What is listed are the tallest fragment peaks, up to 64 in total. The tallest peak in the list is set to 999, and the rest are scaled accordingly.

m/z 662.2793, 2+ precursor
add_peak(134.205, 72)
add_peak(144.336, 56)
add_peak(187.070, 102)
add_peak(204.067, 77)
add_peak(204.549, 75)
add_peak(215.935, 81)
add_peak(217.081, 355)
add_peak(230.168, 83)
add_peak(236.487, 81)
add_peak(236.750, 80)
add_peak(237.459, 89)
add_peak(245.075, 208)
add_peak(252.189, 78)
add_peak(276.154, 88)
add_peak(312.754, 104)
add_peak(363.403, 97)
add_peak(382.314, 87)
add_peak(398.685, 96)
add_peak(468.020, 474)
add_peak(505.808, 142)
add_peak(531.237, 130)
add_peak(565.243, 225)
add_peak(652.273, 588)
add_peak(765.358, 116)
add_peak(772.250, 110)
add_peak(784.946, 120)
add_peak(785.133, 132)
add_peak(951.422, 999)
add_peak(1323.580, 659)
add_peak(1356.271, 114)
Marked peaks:
mz,ion
276.154,y2
565.243,y5
652.273,y6
765.358,y7
951.422,y9
245.075,b2
531.237,y10-H2O^2+
217.081,a2
187.070,internal GE
Suggested sequence: DEQGELSSSDEK (prob. 0.99)
Mods: none
Molecular formula: C51H82N14O27
Bonds covered: 6 of 11
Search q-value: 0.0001
Species: Arabidopsis thaliana
Observed mass: 1322.544 Da

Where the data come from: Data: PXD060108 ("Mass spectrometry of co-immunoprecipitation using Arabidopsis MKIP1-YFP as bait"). organism=Arabidopsis thaliana. Experimental condition: strain: Col-0; extract: anti-YFP co-immunoprecipitate. The sample was digested using trypsin. Spectra were acquired on Q Exactive. Fragment m/z values are singly charged equivalents where a charge could be assigned, and as recorded otherwise.